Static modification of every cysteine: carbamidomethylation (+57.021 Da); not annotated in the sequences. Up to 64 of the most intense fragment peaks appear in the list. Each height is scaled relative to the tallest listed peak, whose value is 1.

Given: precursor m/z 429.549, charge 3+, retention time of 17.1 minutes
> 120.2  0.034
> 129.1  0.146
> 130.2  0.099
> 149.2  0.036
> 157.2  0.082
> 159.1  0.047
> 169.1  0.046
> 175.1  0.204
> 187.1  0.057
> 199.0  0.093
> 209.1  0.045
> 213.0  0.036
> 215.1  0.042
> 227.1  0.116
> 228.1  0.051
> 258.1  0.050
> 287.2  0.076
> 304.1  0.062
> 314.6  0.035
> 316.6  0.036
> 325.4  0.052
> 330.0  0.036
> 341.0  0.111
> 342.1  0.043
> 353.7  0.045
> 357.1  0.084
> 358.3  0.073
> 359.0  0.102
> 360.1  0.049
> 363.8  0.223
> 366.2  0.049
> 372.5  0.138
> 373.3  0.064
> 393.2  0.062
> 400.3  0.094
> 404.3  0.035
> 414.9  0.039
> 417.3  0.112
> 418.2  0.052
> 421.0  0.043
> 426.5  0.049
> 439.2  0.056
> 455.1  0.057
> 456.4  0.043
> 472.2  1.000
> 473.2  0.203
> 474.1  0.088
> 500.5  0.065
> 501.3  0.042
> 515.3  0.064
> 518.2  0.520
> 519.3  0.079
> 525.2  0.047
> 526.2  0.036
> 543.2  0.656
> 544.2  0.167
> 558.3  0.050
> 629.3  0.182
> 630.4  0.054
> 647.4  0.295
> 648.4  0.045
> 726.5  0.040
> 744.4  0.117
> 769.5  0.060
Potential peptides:
  RAEDAPETIER (secure)
PTMs: none
Molecular formula: C52H87N17O21
Monoisotopic mass: 1285.6262 Da
Intensity explained: 62%
Source protein: Guanylate kinase (gmk, A0A1S1P5K1)
Species: Methylorubrum extorquens
Measured neutral mass: 1285.625 Da
Annotation: 129.1 -> a1; 157.2 -> y1-H2O; 175.1 -> y1; 304.1 -> y2; 357.1 -> b3; 363.8 -> y6-H2O^2; 372.5 -> y6^2; 400.3 -> y3-NH3; 417.3 -> y3; 472.2 -> b4; 473.2 -> b4 M+1; 518.2 -> y4; 519.3 -> y4 M+1; 543.2 -> b5; 544.2 -> b5 M+1; 647.4 -> y5; 648.4 -> y5 M+1; 744.4 -> y6; 769.5 -> b7

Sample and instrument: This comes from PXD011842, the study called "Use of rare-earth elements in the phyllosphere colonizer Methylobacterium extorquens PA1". The material is from Methylorubrum extorquens PA1. Sample details: strain: PA1; material: bacterial cells; setting: in planta (Arabidopsis thaliana phyllosphere). Proteins were digested with trypsin. Spectra from Orbitrap Fusion, fragmentation method HCD. MS2 resolution: low (0.5 m/z tolerance).